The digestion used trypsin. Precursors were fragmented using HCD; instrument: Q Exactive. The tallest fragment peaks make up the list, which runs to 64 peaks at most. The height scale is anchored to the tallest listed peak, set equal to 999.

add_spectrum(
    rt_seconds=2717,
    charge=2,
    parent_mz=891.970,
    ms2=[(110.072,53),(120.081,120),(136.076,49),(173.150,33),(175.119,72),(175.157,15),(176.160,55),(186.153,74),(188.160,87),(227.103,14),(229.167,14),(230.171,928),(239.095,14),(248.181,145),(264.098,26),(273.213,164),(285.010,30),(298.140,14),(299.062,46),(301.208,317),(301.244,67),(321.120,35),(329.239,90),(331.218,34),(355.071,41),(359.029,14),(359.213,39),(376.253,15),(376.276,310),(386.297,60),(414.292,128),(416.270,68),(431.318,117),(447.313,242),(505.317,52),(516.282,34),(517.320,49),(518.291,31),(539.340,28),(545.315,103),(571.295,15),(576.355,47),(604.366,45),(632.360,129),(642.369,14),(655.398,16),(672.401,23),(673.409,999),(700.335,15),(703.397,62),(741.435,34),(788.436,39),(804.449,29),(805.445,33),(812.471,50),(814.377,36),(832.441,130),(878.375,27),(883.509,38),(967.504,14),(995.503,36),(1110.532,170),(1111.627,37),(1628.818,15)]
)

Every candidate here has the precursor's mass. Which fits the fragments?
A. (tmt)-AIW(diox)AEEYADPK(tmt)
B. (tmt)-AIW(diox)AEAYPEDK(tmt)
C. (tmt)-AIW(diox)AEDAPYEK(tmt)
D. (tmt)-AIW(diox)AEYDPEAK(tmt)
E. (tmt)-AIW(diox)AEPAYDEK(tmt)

D, that is, (tmt)-AIW(diox)AEYDPEAK(tmt). How many b and y ions does each candidate match? 6 for A, 6 for B, 7 for C, 12 for D and 7 for E.

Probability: 90%
Annotated peaks: y(4) 673.41, cleaved tag 230.17, b(1) 301.21, y(1) 376.28, y(2) 447.31, b(7) 1110.53, a(1) 273.21, b(5) 832.44, b(3) 632.36, b(2) 414.29, b(4) 703.40, a(2) 386.30, imm Y 136.08, y(3) 576.36, a(3) 604.37, y(5) 788.44, b(6) 995.50, a(5) 804.45, y(4)-H2O 655.40, int. PEA 298.14, a(6) 967.50, int. PE 227.10